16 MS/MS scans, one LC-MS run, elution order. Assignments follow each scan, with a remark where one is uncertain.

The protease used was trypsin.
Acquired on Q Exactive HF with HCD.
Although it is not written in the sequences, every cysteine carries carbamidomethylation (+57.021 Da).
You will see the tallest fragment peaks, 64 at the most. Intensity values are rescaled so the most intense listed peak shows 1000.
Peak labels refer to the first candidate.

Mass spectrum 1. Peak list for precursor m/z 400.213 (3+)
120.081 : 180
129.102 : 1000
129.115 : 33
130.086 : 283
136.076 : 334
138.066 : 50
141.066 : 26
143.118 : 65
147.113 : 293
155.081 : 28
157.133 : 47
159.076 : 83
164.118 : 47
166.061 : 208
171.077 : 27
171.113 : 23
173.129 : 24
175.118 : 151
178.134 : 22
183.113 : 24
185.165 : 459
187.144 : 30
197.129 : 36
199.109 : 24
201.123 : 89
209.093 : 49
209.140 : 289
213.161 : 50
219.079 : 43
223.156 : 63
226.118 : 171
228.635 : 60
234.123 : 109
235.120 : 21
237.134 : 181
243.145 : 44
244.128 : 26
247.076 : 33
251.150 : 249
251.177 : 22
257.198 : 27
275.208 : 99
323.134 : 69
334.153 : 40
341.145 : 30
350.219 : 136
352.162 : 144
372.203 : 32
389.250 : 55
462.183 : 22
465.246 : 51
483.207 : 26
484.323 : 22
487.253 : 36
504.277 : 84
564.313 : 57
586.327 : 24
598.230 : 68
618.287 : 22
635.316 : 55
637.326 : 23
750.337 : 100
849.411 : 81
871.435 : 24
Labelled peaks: 147.113 = y1 +K | 275.208 = y2 +K | 389.250 = y3 +N | 504.277 = y4 +D | 635.316 = y5 +M | 750.337 = y6 +D | 849.411 = y7 +V | 213.161 = b2 +VI | 350.219 = b3 +H | 564.313 = b5 +VD | 129.102 = y1-H2O | 130.086 = y1-NH3 | 257.198 = y2-H2O | 487.253 = y4-NH3 | 244.128 = y4-NH3(2+) | 618.287 = y5-NH3 | 185.165 = a2 | 352.162 = internal-HVD | 465.246 = internal-IHVD
Suggested sequence: VIHVDMDNKK [firm]
Cleavages seen: 8 of 9

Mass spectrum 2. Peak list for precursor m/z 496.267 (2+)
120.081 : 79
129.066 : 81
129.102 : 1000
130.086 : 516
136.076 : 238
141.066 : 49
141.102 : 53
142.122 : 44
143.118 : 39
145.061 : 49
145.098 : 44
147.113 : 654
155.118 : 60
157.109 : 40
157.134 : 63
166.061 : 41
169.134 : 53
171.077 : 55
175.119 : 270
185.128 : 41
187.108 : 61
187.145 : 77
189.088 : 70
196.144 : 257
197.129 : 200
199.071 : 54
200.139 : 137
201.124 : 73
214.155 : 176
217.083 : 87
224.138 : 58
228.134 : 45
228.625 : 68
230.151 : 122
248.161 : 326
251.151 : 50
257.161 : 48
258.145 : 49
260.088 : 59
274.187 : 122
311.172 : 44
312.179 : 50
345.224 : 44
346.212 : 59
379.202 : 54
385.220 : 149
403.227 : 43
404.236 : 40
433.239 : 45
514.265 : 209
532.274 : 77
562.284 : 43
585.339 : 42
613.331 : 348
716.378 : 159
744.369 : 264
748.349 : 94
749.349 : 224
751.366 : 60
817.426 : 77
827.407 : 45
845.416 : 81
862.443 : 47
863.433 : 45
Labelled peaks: 147.113 = y1 +K | 248.161 = y2 +T | 379.202 = y3 +M | 385.220 = b3 +RID | 514.265 = b4 +E | 613.331 = b5 +V | 744.369 = b6 +M | 845.416 = b7 +T | 129.102 = y1-H2O | 130.086 = y1-NH3 | 230.151 = y2-H2O | 827.407 = b7-H2O | 585.339 = a5 | 716.378 = a6 | 817.426 = a7
Suggested sequence: RIDEVMTK [good]
Cleavages seen: 5 of 7

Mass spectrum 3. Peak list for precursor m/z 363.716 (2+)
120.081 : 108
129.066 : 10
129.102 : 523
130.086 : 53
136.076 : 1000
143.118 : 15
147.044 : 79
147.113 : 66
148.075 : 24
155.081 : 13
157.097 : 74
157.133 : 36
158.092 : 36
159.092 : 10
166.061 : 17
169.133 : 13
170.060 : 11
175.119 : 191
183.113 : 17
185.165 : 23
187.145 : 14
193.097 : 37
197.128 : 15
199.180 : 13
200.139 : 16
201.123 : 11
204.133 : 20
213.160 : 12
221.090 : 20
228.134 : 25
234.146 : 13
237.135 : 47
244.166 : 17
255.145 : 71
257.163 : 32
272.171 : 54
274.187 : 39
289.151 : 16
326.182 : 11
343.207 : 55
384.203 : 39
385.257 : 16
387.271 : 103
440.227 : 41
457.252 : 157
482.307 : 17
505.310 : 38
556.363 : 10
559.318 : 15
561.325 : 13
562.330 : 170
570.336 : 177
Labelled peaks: 175.119 = y1 +R | 272.171 = y2 +P | 343.207 = y3 +A | 457.252 = y4 +N | 570.336 = y5 +L | 157.097 = b2 +GV | 158.092 = y1-NH3 | 255.145 = y2-NH3 | 326.182 = y3-NH3 | 440.227 = y4-NH3 | 129.102 = a2
Suggested sequence: GVLNAPR [good]
Cleavages seen: 5 of 6

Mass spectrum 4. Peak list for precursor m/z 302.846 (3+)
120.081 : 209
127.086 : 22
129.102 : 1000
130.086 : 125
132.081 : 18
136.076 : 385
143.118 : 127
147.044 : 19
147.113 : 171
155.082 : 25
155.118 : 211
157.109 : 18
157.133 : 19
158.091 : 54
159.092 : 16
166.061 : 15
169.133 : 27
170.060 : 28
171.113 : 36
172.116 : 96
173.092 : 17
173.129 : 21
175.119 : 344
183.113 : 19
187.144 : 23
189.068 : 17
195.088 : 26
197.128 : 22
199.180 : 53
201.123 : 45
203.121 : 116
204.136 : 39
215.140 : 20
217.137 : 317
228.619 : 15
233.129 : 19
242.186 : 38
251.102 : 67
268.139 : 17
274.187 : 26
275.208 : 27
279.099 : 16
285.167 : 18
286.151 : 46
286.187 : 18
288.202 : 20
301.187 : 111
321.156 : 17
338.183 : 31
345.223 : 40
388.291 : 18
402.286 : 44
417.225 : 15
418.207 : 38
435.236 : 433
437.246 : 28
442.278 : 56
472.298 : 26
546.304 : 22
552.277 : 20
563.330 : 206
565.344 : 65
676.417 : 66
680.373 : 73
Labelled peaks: 175.119 = y1 +R | 338.183 = y2 +Y | 435.236 = y3 +P | 563.330 = y4 +K | 676.417 = y5 +I | 472.298 = b4 | 157.109 = y1-H2O | 158.091 = y1-NH3 | 321.156 = y2-NH3 | 417.225 = y3-H2O | 418.207 = y3-NH3 | 546.304 = y4-NH3 | 203.121 = a2 | 136.076 = Y immonium
Suggested sequence: VMIKPYR [good]
Cleavages seen: 5 of 6

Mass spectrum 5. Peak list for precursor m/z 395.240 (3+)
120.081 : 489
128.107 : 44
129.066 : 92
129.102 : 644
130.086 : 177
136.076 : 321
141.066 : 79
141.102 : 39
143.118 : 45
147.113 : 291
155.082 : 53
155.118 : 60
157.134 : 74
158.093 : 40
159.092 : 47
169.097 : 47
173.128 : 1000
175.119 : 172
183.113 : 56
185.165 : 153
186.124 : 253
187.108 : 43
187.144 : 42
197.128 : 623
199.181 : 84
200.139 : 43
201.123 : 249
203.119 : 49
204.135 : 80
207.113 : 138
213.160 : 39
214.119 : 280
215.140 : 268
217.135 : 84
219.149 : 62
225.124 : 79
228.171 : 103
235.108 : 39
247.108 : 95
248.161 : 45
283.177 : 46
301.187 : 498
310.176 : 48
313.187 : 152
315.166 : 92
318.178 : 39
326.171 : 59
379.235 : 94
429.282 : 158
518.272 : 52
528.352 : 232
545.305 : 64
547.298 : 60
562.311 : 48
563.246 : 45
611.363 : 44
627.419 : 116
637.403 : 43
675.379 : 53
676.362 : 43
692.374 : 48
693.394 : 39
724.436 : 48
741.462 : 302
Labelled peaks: 147.113 = y1 +K | 204.135 = y2 +G | 301.187 = y3 +P | 429.282 = y4 +K | 528.352 = y5 +V | 627.419 = y6 +V | 741.462 = y7 +N | 129.102 = y1-H2O | 130.086 = y1-NH3 | 186.124 = y2-H2O | 187.108 = y2-NH3 | 283.177 = y3-H2O | 724.436 = y7-NH3 | 225.124 = b2-H2O | 326.171 = b3-H2O | 215.140 = a2 | 313.187 = internal-VNV | 315.166 = internal-TVN
Suggested sequence: ELTVNVVKPGK [firm]
Cleavages seen: 7 of 10

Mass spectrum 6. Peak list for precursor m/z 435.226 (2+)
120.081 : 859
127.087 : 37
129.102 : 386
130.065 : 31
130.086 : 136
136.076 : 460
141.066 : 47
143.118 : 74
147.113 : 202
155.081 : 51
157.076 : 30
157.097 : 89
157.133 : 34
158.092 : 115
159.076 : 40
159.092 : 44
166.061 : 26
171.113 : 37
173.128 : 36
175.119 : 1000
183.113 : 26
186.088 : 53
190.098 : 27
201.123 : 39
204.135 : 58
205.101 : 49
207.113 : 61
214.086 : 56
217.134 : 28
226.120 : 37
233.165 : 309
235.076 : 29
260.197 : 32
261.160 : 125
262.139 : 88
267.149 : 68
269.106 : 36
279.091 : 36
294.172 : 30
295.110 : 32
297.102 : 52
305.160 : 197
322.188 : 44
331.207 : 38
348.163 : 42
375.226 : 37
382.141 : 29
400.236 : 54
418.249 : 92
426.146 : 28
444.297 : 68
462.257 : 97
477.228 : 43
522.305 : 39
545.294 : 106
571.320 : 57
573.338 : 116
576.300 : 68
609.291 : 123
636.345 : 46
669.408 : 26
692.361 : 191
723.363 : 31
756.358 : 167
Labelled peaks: 147.113 = y1 +K | 262.139 = y2 +D | 375.226 = y3 +L | 462.257 = y4 +S | 609.291 = y5 +M[+15.9949] | 756.358 = y6 +F | 261.160 = b2 +IF | 129.102 = y1-H2O | 130.086 = y1-NH3 | 545.294 = y5-CH4SO | 692.361 = y6-CH4SO | 233.165 = a2 | 382.141 = internal-FM[+15.9949]S | 120.081 = F immonium
Suggested sequence: IFM[+15.9949]SLDK [firm]
Cleavages seen: 6 of 6

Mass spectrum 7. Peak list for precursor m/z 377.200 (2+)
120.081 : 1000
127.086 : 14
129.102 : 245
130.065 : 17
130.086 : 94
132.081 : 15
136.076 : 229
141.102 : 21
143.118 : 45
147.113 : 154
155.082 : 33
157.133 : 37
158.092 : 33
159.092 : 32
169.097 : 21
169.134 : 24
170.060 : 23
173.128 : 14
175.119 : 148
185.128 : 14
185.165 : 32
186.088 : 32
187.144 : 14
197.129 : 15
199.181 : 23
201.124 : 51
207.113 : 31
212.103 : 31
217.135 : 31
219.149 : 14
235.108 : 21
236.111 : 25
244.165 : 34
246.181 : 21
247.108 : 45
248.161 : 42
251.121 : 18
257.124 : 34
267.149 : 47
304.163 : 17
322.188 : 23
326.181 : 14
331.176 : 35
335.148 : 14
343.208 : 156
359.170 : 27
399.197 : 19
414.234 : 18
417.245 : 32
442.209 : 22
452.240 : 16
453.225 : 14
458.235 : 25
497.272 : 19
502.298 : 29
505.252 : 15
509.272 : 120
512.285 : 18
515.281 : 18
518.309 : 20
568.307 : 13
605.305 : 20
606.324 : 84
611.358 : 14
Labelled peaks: 147.113 = y1 +K | 248.161 = y2 +T | 509.272 = y5 +GGF | 606.324 = y6 +P | 359.170 = b4 | 129.102 = y1-H2O | 130.086 = y1-NH3 | 217.135 = a2 | 331.176 = a4 | 127.086 = internal-PG-CO | 155.082 = internal-PG | 212.103 = internal-PGG | 120.081 = F immonium
Suggested sequence: FPGGFTK [fair]

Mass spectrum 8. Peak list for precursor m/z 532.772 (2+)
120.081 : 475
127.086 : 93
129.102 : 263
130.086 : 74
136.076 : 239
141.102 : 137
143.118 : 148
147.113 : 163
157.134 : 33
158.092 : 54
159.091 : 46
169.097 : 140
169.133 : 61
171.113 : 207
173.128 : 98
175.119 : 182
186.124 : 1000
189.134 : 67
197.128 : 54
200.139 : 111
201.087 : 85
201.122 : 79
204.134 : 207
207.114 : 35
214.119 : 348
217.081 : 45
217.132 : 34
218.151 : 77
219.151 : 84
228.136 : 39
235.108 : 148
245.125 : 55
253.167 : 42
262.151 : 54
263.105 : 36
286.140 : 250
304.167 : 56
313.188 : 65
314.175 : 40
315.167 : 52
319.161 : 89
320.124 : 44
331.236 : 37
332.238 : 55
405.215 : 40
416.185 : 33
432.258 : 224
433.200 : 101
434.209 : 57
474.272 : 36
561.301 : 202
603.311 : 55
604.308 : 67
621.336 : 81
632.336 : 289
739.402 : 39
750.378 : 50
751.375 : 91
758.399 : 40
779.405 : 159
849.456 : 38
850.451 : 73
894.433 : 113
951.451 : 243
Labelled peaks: 175.119 = y1 +R | 433.200 = y3 +EE | 603.311 = y5 +IG | 894.433 = y7 +QY | 171.113 = b2 +AV | 632.336 = b6 | 158.092 = y1-NH3 | 143.118 = a2 | 136.076 = Y immonium
Suggested sequence: AVQYIGEER [tentative]

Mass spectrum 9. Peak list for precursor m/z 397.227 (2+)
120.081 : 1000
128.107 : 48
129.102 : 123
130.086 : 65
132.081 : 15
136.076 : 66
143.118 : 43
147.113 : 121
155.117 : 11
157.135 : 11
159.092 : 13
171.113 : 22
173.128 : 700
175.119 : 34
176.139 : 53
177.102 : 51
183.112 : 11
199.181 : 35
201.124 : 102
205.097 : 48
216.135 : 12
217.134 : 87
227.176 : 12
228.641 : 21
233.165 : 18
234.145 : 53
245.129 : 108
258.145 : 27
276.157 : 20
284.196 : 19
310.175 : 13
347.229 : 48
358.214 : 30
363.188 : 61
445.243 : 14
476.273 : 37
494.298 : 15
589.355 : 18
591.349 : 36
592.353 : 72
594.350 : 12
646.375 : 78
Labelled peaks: 147.113 = y1 +K | 276.157 = y2 +E | 363.188 = y3 +S | 476.273 = y4 +L | 589.355 = y5 +L | 646.375 = y6 +G | 205.097 = b2 +FG | 129.102 = y1-H2O | 130.086 = y1-NH3 | 258.145 = y2-H2O | 177.102 = a2 | 143.118 = internal-GL-CO | 171.113 = internal-GL | 173.128 = internal-LS-CO | 183.112 = internal-LS-H2O | 199.181 = internal-LL-CO | 201.124 = internal-LS | 227.176 = internal-LL | 284.196 = internal-GLL | 120.081 = F immonium
Suggested sequence: FGLLSEK [firm]
Cleavages seen: 6 of 6

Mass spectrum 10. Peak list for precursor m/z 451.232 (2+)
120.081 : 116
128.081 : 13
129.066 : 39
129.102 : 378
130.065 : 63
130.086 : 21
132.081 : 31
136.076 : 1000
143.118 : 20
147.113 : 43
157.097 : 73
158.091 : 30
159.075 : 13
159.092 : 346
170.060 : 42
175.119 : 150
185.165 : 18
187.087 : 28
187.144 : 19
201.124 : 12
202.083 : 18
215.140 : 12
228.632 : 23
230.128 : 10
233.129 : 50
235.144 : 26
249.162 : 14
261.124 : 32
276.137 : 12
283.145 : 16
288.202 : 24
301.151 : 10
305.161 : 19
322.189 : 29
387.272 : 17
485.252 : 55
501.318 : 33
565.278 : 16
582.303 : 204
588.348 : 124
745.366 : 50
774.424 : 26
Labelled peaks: 175.119 = y1 +R | 322.189 = y2 +F | 485.252 = y3 +Y | 582.303 = y4 +P | 745.366 = y5 +Y | 157.097 = b2 +GV | 158.091 = y1-NH3 | 305.161 = y2-NH3 | 565.278 = y4-NH3 | 283.145 = y4-NH3(2+) | 129.102 = a2 | 233.129 = internal-YP-CO | 261.124 = internal-YP | 120.081 = F immonium | 136.076 = Y immonium
Suggested sequence: GVYPYFR [good]
Cleavages seen: 5 of 6

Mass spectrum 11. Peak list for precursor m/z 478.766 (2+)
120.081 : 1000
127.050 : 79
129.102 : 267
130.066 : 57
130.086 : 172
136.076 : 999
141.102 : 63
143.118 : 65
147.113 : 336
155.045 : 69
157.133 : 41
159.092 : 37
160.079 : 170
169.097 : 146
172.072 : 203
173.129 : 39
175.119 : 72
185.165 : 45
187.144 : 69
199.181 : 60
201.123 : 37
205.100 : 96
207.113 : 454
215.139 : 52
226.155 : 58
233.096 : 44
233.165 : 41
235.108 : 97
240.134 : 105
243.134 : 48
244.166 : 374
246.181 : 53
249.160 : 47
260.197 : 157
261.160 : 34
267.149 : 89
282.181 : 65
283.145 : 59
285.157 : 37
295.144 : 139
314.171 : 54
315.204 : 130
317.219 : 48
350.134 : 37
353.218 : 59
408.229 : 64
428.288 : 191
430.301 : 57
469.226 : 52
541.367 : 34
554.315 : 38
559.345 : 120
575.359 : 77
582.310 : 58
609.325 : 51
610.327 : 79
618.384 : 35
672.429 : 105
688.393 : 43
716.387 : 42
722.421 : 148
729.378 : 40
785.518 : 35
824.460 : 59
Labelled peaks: 147.113 = y1 +K | 244.166 = y2 +P | 315.204 = y3 +A | 428.288 = y4 +I | 575.359 = y5 +F | 722.421 = y6 +F | 235.108 = b2 +AY | 129.102 = y1-H2O | 130.086 = y1-NH3 | 226.155 = y2-H2O | 207.113 = a2 | 141.102 = internal-AP-CO | 169.097 = internal-AP | 233.165 = internal-FI-CO | 261.160 = internal-FI | 267.149 = internal-FF-CO | 282.181 = internal-IAP | 295.144 = internal-FF | 408.229 = internal-FFI | 120.081 = F immonium | 136.076 = Y immonium
Suggested sequence: AYFFIAPK [firm]
Cleavages seen: 6 of 7

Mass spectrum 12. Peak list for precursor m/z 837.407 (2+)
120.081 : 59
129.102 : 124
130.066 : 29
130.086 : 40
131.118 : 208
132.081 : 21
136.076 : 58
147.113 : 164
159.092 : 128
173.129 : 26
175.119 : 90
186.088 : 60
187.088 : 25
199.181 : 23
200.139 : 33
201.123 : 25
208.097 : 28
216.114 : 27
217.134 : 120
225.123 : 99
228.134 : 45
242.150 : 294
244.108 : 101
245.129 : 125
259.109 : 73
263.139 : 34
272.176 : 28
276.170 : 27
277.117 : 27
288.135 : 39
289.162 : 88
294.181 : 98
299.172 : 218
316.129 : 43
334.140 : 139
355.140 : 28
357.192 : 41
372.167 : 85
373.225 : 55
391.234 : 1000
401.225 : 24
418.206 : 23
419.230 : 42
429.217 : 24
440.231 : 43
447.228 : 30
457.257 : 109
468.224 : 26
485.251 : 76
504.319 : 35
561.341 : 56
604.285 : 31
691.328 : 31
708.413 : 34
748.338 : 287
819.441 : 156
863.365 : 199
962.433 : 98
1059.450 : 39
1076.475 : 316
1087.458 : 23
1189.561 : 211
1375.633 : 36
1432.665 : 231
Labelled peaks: 175.119 = y1 +R | 289.162 = y2 +N | 418.206 = y3 +E | 604.285 = y4 +W | 748.338 = y6 +GS | 863.365 = y7 +D | 962.433 = y8 +V | 1076.475 = y9 +N | 1189.561 = y10 +I | 1375.633 = y11 +W | 1432.665 = y12 +G | 242.150 = b2 +IQ | 299.172 = b3 +G | 485.251 = b4 +W | 1059.450 = y9-NH3 | 225.123 = b2-NH3 | 468.224 = b4-NH3 | 457.257 = a4 | 186.088 = internal-QG | 200.139 = internal-IN-CO | 216.114 = internal-GW-CO | 228.134 = internal-IN | 244.108 = internal-GW | 288.135 = internal-WE-CO | 316.129 = internal-WE | 357.192 = internal-GWI | 372.167 = internal-QGW | 159.092 = W immonium
Suggested sequence: IQGWINVDGSWENR [firm]
Cleavages seen: 11 of 13

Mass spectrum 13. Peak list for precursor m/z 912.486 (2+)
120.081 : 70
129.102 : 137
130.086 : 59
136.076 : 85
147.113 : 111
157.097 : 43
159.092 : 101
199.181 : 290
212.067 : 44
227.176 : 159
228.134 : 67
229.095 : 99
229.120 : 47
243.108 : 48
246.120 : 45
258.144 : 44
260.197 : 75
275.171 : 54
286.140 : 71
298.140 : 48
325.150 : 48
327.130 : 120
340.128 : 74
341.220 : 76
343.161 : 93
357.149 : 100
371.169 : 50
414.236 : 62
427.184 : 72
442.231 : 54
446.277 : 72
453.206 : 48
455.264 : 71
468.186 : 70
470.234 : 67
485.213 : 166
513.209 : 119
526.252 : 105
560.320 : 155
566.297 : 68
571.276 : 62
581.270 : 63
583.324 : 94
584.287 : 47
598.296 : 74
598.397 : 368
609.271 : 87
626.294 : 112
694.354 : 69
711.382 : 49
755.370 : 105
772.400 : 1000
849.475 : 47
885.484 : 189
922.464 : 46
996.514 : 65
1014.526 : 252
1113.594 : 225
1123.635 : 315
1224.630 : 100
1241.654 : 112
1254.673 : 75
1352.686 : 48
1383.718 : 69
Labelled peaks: 147.113 = y1 +K | 260.197 = y2 +L | 446.277 = y3 +W | 560.320 = y4 +N | 772.400 = y6 +PD | 885.484 = y7 +I | 1014.526 = y8 +E | 1113.594 = y9 +V | 1241.654 = y10 +Q | 227.176 = b2 +II | 341.220 = b3 +N | 455.264 = b4 +N | 583.324 = b5 +Q | 711.382 = b6 +Q | 129.102 = y1-H2O | 130.086 = y1-NH3 | 755.370 = y6-NH3 | 996.514 = y8-H2O | 1224.630 = y10-NH3 | 1352.686 = y11-NH3 | 566.297 = b5-NH3 | 694.354 = b6-NH3 | 922.464 = b8-NH3 | 199.181 = a2 | 228.134 = internal-IN | 229.095 = internal-NN | 229.120 = internal-VE | 243.108 = internal-NQ | 327.130 = internal-PDN | 371.169 = internal-NQQ | 470.234 = internal-INNQ | 485.213 = internal-NNQQ | 513.209 = internal-PDNW | 626.294 = internal-PDNWL | 159.092 = W immonium
Suggested sequence: IINNQQVEIPDNWLK [firm]
Cleavages seen: 12 of 14
Apparently also in the isolation window: GDLGVEMPAEEVPLIQK, 2+, precursor 912.97. Ions: 275.171 = y2 | 286.140 = b3 | 343.161 = b4 | 442.231 = b5 | 571.276 = b6 | 598.397 = y5 | 1123.635 = y10 | 1254.673 = y11 | 1383.718 = y12

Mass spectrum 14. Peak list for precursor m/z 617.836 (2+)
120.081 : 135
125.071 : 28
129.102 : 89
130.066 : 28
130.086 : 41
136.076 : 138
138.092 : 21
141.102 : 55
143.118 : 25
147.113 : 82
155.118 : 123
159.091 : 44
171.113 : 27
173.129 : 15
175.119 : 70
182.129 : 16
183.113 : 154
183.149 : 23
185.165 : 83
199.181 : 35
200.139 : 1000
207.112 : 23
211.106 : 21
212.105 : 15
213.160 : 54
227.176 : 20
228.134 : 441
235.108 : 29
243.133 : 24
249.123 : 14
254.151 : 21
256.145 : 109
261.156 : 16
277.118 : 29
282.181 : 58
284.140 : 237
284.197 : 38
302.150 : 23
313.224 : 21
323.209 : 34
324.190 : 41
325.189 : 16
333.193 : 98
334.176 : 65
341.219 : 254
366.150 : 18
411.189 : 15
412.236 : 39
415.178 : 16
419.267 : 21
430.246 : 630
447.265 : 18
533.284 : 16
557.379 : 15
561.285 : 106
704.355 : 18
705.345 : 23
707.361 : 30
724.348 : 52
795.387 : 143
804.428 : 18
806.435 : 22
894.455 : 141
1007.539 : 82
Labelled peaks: 147.113 = y1 +K | 333.193 = y2 +W | 430.246 = y3 +P | 561.285 = y4 +M | 724.348 = y5 +Y | 795.387 = y6 +A | 894.455 = y7 +V | 1007.539 = y8 +L | 228.134 = b2 +NL | 341.219 = b3 +L | 129.102 = y1-H2O | 130.086 = y1-NH3 | 412.236 = y3-H2O | 211.106 = b2-NH3 | 323.209 = b3-H2O | 324.190 = b3-NH3 | 200.139 = a2 | 313.224 = a3 | 143.118 = internal-VA-CO | 171.113 = internal-VA | 185.165 = internal-LV-CO | 199.181 = internal-LL-CO | 207.112 = internal-AY-CO | 213.160 = internal-LV | 227.176 = internal-LL | 235.108 = internal-AY | 256.145 = internal-PW-CO | 284.140 = internal-PW | 284.197 = internal-LVA | 334.176 = internal-VAY | 366.150 = internal-AYM | 415.178 = internal-MPW | 136.076 = Y immonium | 159.091 = W immonium
Suggested sequence: NLLVAYMPWK [firm]
Cleavages seen: 8 of 9

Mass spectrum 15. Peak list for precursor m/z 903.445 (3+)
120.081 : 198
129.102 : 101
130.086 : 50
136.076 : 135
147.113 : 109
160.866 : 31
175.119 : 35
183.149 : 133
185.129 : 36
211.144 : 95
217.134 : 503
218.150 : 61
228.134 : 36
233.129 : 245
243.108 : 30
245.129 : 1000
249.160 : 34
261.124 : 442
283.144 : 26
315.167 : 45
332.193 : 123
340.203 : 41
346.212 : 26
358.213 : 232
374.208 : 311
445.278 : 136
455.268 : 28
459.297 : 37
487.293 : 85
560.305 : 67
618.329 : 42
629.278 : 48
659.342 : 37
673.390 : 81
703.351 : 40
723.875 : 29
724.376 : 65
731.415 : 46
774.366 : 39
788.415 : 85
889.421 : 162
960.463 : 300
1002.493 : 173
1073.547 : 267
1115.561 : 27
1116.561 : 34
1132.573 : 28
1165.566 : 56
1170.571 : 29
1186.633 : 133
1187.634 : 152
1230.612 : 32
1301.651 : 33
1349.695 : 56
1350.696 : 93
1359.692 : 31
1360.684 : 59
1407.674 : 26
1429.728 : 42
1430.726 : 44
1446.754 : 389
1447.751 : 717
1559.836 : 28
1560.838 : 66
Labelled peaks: 175.119 = y1 +R | 703.351 = y5 | 889.421 = y7 +GE | 1002.493 = y8 +L | 1165.566 = y9 +Y | 1407.674 = y11 +NQ | 185.129 = b2 +IA | 1301.651 = b13 | 1170.571 = b12-H2O | 120.081 = F immonium | 136.076 = Y immonium
Suggested sequence: IAEGSIQGTTETINQYLGEAYFFR [good]
Cleavages seen: 7 of 23
Apparently also in the isolation window: FPIPYILGDDLDLNAK, 2+, precursor 902.48. Ions: 147.113 = y1 | 218.150 = y2 | 245.129 = b2 | 332.193 = y3 | 358.213 = b3 | 445.278 = y4 | 455.268 = b4 | 560.305 = y5 | 618.329 = b5 | 673.390 = y6 | 731.415 = b6 | 788.415 = y7 | 960.463 = y9 | 1073.547 = y10 | 1186.633 = y11 | 1349.695 = y12 | 1446.754 = y13 | 1559.836 = y14

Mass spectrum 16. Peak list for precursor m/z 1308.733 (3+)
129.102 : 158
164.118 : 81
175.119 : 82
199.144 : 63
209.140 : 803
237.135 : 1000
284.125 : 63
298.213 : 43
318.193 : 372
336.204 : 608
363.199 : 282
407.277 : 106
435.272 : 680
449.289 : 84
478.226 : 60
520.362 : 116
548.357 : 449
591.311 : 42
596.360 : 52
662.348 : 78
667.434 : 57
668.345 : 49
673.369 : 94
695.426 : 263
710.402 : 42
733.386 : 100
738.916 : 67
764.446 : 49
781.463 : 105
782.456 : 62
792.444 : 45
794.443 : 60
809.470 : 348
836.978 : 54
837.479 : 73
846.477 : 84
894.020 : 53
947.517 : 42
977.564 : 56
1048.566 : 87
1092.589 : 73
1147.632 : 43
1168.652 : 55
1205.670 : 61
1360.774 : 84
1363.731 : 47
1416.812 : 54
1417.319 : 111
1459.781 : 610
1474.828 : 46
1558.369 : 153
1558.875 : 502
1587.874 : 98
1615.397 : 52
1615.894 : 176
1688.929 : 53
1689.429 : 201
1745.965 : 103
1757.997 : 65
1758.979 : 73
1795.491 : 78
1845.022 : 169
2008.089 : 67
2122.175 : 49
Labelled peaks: 175.119 = y1 +R | 363.199 = y3 +ST | 478.226 = y4 +D | 591.311 = y5 +L | 662.348 = y6 +A | 733.386 = y7 +A | 846.477 = y8 +L | 947.517 = y9 +T | 449.289 = b4
Suggested sequence: HIVVIFNPADITGLITLLYSGLKPSQVSTLAALDSTR [good]
Cleavages seen: 9 of 36